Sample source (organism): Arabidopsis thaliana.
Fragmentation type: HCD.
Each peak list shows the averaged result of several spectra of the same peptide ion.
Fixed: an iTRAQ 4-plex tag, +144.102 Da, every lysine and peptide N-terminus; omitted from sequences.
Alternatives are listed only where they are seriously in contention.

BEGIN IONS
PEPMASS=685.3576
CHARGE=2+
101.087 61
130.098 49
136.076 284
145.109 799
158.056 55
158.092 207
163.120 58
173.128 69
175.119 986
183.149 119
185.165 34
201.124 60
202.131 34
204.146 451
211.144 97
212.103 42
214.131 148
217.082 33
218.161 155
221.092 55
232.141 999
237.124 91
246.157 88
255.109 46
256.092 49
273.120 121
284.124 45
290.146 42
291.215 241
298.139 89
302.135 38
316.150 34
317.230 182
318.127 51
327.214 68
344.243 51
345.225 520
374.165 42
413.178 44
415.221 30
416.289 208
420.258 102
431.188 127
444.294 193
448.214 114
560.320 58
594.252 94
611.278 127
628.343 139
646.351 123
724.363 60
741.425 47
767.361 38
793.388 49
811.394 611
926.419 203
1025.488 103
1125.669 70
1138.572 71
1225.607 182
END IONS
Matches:
1. SLVDSLYGTDR - 99%
PTMs: only the fixed ones | Elemental formula: C56[13C]3H96N15[15N]O21 | Calculated mass: 1368.7007 Da | Matched intensity: 77% | Bonds covered: 9 of 10
Fragment ions: 136.076 [imm. Y] | 145.109 [tag ion] | 158.092 [y1-NH3+] | 173.128 [internal-SL-CO] | 175.119 [y1+] | 201.124 [internal-SL] | 204.146 [a1+] | 217.082 [internal-TD] | 221.092 [internal-YG] | 232.141 [b1+] | 273.120 [y2-NH3+] | 284.124 [internal-VDS-H2O] | 290.146 [y2+] | 298.139 [internal-DSL-H2O] | 302.135 [internal-VDS] | 316.150 [internal-DSL] | 317.230 [a2+] | 327.214 [b2-H2O+] | 345.225 [b2+] | 374.165 [y3-NH3+] | 415.221 [internal-LVDS] | 431.188 [y4-NH3+] | 444.294 [b3+] | 448.214 [y4+] | 594.252 [y5-NH3+] | 611.278 [y5+] | 628.343 [b5-H2O+] | 646.351 [b5+] | 724.363 [y6+] | 741.425 [b6-H2O+] | 793.388 [y7-H2O+] | 811.394 [y7+] | 926.419 [y8+] | 1025.488 [y9+] | 1138.572 [y10+]